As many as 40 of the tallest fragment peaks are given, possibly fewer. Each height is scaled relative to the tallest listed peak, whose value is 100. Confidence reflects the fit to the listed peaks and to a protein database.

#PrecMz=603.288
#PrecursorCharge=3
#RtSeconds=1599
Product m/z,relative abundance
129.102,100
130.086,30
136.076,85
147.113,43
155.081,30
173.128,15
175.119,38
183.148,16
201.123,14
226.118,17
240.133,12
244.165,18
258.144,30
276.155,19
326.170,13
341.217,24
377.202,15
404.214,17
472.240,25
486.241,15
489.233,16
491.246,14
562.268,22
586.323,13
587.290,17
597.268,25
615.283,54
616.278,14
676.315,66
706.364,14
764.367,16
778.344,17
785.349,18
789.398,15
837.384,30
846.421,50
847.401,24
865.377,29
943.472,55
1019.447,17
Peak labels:
  136.08 imm. Y
  155.08 int. PG
  175.12 y1
  472.24 y8(2+)
  486.24 b4
  562.27 y4
  587.29 a5
  597.27 b5-H2O
  615.28 b5
  676.32 y5
  778.34 b6
  789.40 y6
  837.38 a7
  846.42 y7
  865.38 b7
  943.47 y8
  1019.45 b9
Putative peptide: TRNNEYSPGINSNWR
Probability: 99%
Modifications: none | Elemental formula: C76H114N26O26 | Explained intensity: 54% | Cleavages seen: 9 of 14 | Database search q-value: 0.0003 | Observed mass: 1806.842 Da | Order not shown by the fragments: T1-N4, S12-W14

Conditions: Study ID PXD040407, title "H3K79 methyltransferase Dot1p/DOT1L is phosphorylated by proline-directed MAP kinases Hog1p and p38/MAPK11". The sample comes from Saccharomyces cerevisiae. Peptides analysed by nano-LC-MS/MS with HCD on an Orbitrap (Q Exactive). Conditions of this sample: material: purified Dot1p protein (gel band). The digesting enzyme was trypsin. The measurements were made on Q Exactive HF.